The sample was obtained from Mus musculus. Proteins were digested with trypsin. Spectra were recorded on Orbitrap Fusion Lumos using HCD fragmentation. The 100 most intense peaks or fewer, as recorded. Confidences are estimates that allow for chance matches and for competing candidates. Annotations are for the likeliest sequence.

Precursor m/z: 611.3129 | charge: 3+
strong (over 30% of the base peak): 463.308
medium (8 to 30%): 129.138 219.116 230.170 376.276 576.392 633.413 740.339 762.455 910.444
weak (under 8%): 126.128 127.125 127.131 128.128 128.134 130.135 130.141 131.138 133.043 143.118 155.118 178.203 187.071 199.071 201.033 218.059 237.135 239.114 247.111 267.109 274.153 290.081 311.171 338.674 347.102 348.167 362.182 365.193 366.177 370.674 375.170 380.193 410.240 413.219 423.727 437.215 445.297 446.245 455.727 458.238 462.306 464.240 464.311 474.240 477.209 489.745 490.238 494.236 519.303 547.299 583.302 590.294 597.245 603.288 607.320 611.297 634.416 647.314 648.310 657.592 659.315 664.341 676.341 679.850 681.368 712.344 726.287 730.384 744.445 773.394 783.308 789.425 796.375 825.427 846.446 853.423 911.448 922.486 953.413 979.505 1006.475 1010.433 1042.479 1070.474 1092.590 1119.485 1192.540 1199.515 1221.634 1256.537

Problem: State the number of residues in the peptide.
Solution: It has 14 residues.

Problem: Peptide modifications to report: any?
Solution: Yes - oxidation on M1, carbamidomethylation on C9 and a TMT 6/10/11-plex tag on K14.

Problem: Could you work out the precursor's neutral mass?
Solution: Mass (neutral) 1830.917 Da, computed as (m/z − 1.00728) × 3.

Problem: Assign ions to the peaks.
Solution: 126.128 is reporter ion | 127.125 is reporter ion | 127.131 is reporter ion | 128.128 is reporter ion | 128.134 is reporter ion | 129.138 is reporter ion | 130.135 is reporter ion | 130.141 is reporter ion | 131.138 is reporter ion | 133.043 is immonium C(cam) | 187.071 is internal-EG | 218.059 is internal-GC(+57.02) | 219.116 is a2 | 230.170 is intact tag | 237.135 is internal-VH | 239.114 is internal-HE-CO | 247.111 is b2 | 267.109 is internal-HE | 290.081 is internal-C(+57.02)E | 311.171 is b3-CH4SO | 347.102 is internal-GC(+57.02)E | 348.167 is internal-VHE-H2O | 362.182 is internal-HEL-H2O | 365.193 is internal-QVH | 366.177 is internal-VHE | 370.674 is b6²⁺ | 375.170 is b3 | 376.276 is y1 | 380.193 is internal-HEL | 410.240 is b4-CH4SO | 437.215 is internal-HELG | 445.297 is y2-H2O | 446.245 is a4 | 455.727 is b8²⁺ | 463.308 is y2 | 464.311 is y2 M+1 | 474.240 is b4 | 494.236 is internal-QVHE | 547.299 is b5-CH4SO | 576.392 is y3 | 633.413 is y4 | 634.416 is y4 M+1 | 676.341 is b6-CH4SO | 679.850 is y10²⁺ | 712.344 is a6 | 740.339 is b6 | 744.445 is y5-H2O | 762.455 is y5 | 789.425 is b7-CH4SO | 825.427 is a7 | 846.446 is b8-CH4SO | 853.423 is b7 | 910.444 is b8 | 911.448 is b8 M+1 | 922.486 is y6 | 979.505 is y7 | 1006.475 is b9-CH4SO | 1042.479 is a9 | 1070.474 is b9 | 1092.590 is y8 | 1192.540 is b11-CH4SO | 1199.515 is b10 | 1221.634 is y9 | 1256.537 is b11

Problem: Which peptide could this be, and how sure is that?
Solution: M(+15.99)VQVHELGC(+57.02)EGISK(+229.16)
Reliability: 99%

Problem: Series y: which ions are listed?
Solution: y1, y2, y3, y4, y5, y6, y7, y8, y9 and y10.

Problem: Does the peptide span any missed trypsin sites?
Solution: No missed cleavages.